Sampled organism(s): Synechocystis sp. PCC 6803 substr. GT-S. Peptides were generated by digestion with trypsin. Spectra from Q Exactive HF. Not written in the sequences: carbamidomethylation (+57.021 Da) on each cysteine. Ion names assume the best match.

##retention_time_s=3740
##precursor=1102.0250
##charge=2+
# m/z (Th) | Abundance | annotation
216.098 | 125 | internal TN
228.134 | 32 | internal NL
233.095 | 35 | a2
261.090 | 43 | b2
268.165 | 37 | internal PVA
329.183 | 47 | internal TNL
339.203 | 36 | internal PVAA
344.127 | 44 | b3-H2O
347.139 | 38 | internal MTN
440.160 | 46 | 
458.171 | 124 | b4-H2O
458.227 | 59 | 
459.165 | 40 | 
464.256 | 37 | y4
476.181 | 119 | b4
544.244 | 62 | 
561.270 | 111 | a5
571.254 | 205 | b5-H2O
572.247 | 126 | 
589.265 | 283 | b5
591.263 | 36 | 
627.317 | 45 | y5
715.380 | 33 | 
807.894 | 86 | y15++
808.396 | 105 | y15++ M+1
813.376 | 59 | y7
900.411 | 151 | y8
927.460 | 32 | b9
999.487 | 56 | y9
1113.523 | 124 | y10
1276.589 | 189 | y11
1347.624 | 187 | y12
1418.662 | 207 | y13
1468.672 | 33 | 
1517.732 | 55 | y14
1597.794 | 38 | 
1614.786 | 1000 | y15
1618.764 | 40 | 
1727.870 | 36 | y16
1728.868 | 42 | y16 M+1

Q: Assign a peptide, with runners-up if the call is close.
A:
1. EMTNLPVAAYNVSGEYSMVK (prob. 0.99)